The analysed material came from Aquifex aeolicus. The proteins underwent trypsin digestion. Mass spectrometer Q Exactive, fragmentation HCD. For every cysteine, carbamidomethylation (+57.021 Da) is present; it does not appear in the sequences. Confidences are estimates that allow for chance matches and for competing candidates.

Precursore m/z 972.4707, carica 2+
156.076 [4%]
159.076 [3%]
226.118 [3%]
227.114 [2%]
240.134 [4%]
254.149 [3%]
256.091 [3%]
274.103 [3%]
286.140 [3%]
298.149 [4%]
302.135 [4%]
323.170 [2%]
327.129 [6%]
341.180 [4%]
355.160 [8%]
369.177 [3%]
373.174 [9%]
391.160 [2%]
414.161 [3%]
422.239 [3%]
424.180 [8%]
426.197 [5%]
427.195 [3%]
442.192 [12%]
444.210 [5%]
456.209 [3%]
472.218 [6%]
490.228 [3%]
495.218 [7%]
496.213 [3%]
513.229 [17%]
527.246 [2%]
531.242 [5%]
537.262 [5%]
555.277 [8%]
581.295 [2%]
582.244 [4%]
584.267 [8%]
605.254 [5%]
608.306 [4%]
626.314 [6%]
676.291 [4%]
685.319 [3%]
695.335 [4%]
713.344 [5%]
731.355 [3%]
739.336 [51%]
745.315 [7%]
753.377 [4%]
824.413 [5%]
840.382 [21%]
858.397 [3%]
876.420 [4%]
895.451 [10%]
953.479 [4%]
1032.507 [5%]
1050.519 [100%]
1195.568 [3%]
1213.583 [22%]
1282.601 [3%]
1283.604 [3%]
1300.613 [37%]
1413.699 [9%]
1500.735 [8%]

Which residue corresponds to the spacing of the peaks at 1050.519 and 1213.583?
The spacing comes out at 163.064. That corresponds to tyrosine (Y), residue mass 163.063.

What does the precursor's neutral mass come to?
The m/z less the proton mass (1.00728), all multiplied by 2, is 1942.927 Da.

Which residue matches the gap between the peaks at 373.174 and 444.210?
Measured gap 71.036 versus residue mass 71.037: a match to alanine (A).

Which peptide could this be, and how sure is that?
{"ASVDASISYPITPQSEAAH": "confident"}

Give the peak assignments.
1050.519: y10
739.336: y7
1300.613: y12
1213.583: y11
840.382: y8
513.229: b6-H2O
442.192: internal-PQSE
373.174: b4
1413.699: y13
584.267: internal-PQSEAA
355.160: b4-H2O
1500.735: y14
626.314: b7-H2O
1032.507: y10-H2O
426.197: b5-H2O
713.344: b8-H2O
531.242: b6
444.210: b5
302.135: internal-SVD
156.076: y1
298.149: y3
240.134: b3-H2O
256.091: internal-DAS-H2O
731.355: b8
159.076: b2
427.195: y4
226.118: internal-PQ
1283.604: y12-H2O M+1
286.140: internal-VDA
496.213: y5-H2O
1195.568: y11-H2O
1282.601: y12-H2O
274.103: internal-DAS
227.114: y2

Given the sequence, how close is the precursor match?
Calculated m/z: 972.4709; error: -0.2 ppm.